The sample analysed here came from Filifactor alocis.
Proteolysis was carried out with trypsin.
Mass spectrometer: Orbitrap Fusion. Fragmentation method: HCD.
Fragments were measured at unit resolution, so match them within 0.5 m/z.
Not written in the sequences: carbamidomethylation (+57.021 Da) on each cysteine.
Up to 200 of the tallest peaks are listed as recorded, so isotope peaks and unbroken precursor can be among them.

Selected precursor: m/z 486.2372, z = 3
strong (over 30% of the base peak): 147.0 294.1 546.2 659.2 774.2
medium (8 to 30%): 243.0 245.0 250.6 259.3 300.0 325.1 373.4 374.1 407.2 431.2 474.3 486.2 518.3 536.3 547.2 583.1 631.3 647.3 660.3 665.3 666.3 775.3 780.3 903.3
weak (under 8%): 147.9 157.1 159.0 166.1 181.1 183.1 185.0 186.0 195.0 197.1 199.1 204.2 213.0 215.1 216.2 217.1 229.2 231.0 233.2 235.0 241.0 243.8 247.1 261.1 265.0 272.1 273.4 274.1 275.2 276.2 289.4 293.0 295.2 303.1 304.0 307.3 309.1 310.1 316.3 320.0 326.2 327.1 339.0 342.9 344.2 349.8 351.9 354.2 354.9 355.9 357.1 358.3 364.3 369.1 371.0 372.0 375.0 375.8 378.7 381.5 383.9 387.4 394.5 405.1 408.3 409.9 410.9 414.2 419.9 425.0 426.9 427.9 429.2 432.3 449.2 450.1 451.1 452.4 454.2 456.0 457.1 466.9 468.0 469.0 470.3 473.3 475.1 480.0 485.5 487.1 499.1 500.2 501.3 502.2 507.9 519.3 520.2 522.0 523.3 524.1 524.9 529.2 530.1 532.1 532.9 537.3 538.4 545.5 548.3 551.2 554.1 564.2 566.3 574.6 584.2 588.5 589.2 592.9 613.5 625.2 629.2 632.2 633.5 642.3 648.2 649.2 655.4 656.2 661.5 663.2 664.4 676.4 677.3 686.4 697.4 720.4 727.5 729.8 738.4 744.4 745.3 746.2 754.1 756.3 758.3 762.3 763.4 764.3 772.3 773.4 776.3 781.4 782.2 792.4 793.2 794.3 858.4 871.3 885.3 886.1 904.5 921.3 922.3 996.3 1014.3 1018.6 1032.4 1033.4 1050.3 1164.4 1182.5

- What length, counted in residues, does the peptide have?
  A total of 11 residues.

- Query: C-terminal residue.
  It is lysine (K).

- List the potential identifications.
  EYRDLDEELFK
ID confidence: 99%
Alternative assignments: none

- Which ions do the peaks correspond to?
  147.0 y1; 294.1 y2; 407.2 y3; 408.3 y3 iso1; 431.2 b3-H2O; 432.3 b3-H2O iso1; 449.2 b3; 518.3 y4-H2O; 519.3 y4-H2O iso1; 536.3 y4; 537.3 y4 iso1; 546.2 b4-H2O; 564.2 b4; 583.1 y9^2+; 665.3 y5; 666.3 y5 iso1; 774.2 b6-H2O; 775.3 b6-H2O iso1; 780.3 y6; 781.4 y6 iso1; 903.3 b7-H2O; 921.3 b7; 1050.3 b8